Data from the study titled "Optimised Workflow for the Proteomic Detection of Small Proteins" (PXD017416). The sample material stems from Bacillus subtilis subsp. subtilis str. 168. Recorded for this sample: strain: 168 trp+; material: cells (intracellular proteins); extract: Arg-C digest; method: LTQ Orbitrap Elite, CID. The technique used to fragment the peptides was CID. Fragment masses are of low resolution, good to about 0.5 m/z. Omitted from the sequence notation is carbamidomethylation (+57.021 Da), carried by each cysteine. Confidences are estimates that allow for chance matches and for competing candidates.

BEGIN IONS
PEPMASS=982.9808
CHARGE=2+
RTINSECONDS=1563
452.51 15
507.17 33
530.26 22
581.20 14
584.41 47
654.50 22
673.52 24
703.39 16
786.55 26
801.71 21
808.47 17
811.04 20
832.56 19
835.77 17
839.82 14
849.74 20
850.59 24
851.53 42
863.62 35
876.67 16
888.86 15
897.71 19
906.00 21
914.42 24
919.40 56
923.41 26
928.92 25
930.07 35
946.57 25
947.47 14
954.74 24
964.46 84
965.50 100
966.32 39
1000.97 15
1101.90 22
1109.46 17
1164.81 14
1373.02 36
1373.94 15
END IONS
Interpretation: GACGSCPSSTITLKAGIER
Match confidence: 0.75
Marked peaks:
673.52  y6
786.55  y7
801.71  y15-18(2+)
919.40  y17(2+)
954.74  y18(2+)
965.50  b10
966.32  b10 13C
1000.97  y9
1101.90  y10
1373.02  y13
1373.94  y13 13C